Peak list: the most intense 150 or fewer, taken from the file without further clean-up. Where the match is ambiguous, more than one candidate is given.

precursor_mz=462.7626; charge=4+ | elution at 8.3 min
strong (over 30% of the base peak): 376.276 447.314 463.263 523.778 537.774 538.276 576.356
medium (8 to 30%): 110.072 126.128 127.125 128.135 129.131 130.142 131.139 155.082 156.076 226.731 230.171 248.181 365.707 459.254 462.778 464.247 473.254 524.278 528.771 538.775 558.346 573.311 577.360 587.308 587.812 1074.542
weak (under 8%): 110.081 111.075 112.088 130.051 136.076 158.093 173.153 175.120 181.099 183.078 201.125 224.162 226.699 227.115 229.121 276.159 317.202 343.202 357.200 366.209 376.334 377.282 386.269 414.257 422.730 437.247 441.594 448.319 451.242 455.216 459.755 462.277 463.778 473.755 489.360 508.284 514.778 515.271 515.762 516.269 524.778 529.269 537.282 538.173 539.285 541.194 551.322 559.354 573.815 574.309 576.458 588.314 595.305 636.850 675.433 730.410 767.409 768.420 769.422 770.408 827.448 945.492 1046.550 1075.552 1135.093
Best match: (+229.16)-RTQDGGTEVVEAK(+229.16)
Estimated confidence: good
Mods: a TMT 6/10/11-plex tag on the N-terminus and a TMT 6/10/11-plex tag on K13
Backbone bonds with an ion: 9 of 12
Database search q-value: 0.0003
Order not fixed by the main ion series: T2-D4
Peak annotations: 112.088 = imm(R-NH3) | 126.128 = reporter ion | 127.125 = reporter ion | 128.135 = reporter ion | 129.131 = reporter ion | 130.142 = reporter ion | 131.139 = reporter ion | 201.125 = internal-EV-CO | 224.162 = y2++ | 229.121 = internal-EV | 230.171 = cleaved tag | 357.200 = b4-NH3++ | 365.707 = b4++ | 366.209 = b4++ isotope | 376.276 = y1 | 377.282 = y1 isotope | 386.269 = b1 | 422.730 = b6++ | 447.314 = y2 | 448.319 = y2 isotope | 473.254 = b7++ | 473.755 = b7++ isotope | 528.771 = b8-H2O++ | 529.269 = b8-H2O++ isotope | 537.774 = b8++ | 538.276 = b8++ isotope | 538.775 = b8++ 2nd isotope | 539.285 = b8++ 3rd isotope | 558.346 = y3-H2O | 559.354 = y3-H2O isotope | 576.356 = y3 | 577.360 = y3 isotope | 587.308 = b9++ | 587.812 = b9++ isotope | 588.314 = b9++ 2nd isotope | 636.850 = b10++ | 675.433 = y4 | 730.410 = b4 | 769.422 = b5-H2O | 770.408 = b5-NH3 | 945.492 = b7 | 1046.550 = a8 | 1074.542 = b8 | 1075.552 = b8 isotope

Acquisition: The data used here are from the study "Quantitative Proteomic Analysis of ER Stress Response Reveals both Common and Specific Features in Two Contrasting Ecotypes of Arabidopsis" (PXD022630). This one is from Arabidopsis thaliana. Digestion enzyme: trypsin. Fragmentation was carried out by HCD, with Q Exactive as the instrument.